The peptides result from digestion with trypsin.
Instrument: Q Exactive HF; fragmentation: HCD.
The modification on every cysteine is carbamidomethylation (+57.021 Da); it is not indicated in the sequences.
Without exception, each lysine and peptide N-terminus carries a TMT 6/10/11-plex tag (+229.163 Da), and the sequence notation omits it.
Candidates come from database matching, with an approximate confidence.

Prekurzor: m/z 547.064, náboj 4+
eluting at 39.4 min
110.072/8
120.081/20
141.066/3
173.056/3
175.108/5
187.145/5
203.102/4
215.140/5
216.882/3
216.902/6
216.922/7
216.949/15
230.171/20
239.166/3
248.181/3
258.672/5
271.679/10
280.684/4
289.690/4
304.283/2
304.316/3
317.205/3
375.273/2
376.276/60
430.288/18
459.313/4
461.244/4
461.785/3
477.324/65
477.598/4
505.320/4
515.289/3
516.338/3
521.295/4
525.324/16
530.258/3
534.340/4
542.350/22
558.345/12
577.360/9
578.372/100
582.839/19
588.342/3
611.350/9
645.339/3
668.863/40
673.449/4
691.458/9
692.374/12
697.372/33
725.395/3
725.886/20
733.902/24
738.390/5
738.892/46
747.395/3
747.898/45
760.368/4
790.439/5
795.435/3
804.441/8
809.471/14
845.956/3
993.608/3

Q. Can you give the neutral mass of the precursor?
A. The expression (m/z − 1.00728) × 4 evaluates to 2184.227 Da.

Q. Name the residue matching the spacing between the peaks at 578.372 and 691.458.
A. The observed gap, 113.086, agrees with the residue mass of leucine or isoleucine (L/I), 113.084.

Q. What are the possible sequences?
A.
1. SLFDKDGDGTITTK 0.99

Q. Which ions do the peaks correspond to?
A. 120.081 is Imm-F, 173.056 is internal DG, 175.108 is internal TT-CO, 187.145 is internal TI-CO, 203.102 is internal TT, 215.140 is internal TI, 230.171 is whole tag, 239.166 is y(2)++, 280.684 is y(3)-H2O++, 289.690 is y(3)++, 317.205 is b(1)+, 376.276 is y(1)+, 430.288 is b(2)+, 459.313 is y(2)-H2O+, 477.324 is y(2)+, 525.324 is b(5)++, 577.360 is b(3)+, 578.372 is y(3)+, 582.839 is b(6)++, 611.350 is b(7)++, 645.339 is internal DKDG, 668.863 is b(8)++, 673.449 is y(4)-H2O+, 691.458 is y(4)+, 697.372 is b(9)++, 738.892 is b(10)-H2O++, 747.898 is b(10)++, 795.435 is b(11)-H2O++, 804.441 is b(11)++, 845.956 is b(12)-H2O++